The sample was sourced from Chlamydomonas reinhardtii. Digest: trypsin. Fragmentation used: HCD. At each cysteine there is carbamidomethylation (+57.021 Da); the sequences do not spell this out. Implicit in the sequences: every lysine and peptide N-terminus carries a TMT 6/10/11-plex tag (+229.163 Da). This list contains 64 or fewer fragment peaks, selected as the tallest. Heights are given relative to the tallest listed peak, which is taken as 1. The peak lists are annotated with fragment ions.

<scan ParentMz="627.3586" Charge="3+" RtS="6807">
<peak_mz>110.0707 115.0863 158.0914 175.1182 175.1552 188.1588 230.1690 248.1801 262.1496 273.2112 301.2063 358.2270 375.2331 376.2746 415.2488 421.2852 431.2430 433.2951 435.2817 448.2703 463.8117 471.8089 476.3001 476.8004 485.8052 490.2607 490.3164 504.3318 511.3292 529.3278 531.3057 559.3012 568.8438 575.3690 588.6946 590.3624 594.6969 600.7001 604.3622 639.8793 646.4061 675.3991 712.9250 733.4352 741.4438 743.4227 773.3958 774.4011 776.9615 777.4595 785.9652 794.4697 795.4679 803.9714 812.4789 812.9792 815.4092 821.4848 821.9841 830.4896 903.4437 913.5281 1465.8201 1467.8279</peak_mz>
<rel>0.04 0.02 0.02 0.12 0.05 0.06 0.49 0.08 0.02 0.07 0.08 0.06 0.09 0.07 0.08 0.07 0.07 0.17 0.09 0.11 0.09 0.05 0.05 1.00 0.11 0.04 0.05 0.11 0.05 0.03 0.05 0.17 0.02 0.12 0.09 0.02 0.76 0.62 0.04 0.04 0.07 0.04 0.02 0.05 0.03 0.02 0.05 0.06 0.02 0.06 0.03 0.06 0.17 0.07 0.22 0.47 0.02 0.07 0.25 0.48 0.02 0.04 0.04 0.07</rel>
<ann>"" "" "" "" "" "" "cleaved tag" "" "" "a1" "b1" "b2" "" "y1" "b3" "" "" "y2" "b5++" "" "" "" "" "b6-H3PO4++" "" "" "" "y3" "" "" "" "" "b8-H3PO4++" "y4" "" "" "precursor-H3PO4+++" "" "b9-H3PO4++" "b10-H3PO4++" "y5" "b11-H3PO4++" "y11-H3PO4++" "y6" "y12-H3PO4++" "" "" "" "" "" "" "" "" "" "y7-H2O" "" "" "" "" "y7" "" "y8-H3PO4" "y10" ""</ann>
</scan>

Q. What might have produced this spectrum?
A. AGGPKT[+79.9663]PSAAAGK [99%]

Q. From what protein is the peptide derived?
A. Dynein regulatory complex subunit 7 (CHLRE_14g612700v5, A0A2K3CXC4), residues 1054 to 1066.